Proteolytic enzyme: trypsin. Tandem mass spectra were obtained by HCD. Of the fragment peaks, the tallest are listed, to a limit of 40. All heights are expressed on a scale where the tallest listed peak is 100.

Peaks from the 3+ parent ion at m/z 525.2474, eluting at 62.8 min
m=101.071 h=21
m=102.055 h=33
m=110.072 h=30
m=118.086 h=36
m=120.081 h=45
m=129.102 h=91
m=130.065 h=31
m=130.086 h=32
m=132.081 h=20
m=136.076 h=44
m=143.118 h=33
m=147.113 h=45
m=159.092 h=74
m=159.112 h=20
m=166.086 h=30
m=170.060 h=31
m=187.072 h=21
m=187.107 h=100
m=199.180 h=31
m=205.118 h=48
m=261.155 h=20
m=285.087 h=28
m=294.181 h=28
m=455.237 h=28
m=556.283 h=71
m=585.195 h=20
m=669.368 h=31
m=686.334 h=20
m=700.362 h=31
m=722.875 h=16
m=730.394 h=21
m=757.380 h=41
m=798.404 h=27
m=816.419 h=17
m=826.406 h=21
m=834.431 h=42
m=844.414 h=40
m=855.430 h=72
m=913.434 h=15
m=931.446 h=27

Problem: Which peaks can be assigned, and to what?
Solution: y1 (147.113), y2 (261.155), y4 (455.237), y5 (556.283), y6 (669.368), y7 (798.404), y8 (855.430), y1-H2O (129.102), y1-NH3 (130.086), imm. E (102.055), imm. H (110.072), imm. W (159.092)

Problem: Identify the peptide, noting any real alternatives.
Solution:
1. WDSGSSVGEITGHNK, very high

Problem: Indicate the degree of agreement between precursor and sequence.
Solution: Against the calculated m/z of 525.2462, the error is +2.2 ppm.